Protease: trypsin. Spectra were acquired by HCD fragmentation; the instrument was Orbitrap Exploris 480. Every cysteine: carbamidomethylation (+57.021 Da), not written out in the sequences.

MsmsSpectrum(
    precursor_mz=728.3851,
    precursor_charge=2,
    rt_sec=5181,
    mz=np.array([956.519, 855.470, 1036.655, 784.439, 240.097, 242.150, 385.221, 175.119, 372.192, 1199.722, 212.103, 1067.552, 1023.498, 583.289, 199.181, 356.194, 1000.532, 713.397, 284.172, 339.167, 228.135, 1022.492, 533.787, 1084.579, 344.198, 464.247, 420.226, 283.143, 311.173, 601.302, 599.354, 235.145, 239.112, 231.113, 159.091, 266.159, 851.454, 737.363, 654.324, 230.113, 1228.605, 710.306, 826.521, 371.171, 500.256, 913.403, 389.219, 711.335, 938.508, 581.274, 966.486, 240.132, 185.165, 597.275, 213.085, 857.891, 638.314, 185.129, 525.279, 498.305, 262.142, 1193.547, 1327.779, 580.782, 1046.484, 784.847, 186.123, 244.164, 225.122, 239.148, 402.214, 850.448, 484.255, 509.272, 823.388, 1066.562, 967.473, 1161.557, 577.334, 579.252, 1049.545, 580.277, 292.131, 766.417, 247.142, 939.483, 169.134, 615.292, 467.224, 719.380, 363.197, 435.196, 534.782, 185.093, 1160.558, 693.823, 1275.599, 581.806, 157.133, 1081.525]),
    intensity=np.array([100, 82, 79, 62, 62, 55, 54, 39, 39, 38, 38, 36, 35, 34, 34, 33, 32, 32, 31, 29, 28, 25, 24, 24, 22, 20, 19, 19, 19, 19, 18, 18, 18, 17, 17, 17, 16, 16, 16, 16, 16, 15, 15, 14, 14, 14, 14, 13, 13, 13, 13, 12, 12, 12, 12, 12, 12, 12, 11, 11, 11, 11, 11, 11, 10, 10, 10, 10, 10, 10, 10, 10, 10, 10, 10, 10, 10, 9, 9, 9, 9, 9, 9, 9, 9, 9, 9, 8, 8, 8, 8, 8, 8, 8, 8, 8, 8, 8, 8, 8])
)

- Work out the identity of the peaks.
  a2 (231.11) | y2 (284.17) | a3 (344.20) | b3 (372.19) | y3 (385.22) | internal-FIQ (389.22) | y4 (498.31) | b4 (500.26) | y10-H2O 2+ (533.79) | b5-H2O (583.29) | y5 (599.35) | b5 (601.30) | b6-H2O (654.32) | y6 (713.40) | precursor-H2O 2+ (719.38) | y7-H2O (766.42) | y7 (784.44) | y8 (855.47) | y9-H2O (938.51) | y9 (956.52) | y10-H2O (1066.56) | y10-NH3 (1067.55) | y10 (1084.58)

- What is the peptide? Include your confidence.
  (-17.03)-QFIQTAANTITHK - 99%

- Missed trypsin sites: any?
  Missed sites: 0.

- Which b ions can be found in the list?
  b3, b4 and b5.

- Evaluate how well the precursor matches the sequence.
  Taking 728.3832 as the calculated m/z, the error equals +2.7 ppm.

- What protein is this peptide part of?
  Apolipophorins (A0A8R2AHC4), residues 3268 to 3280 (other genes whose proteins hold it: 2).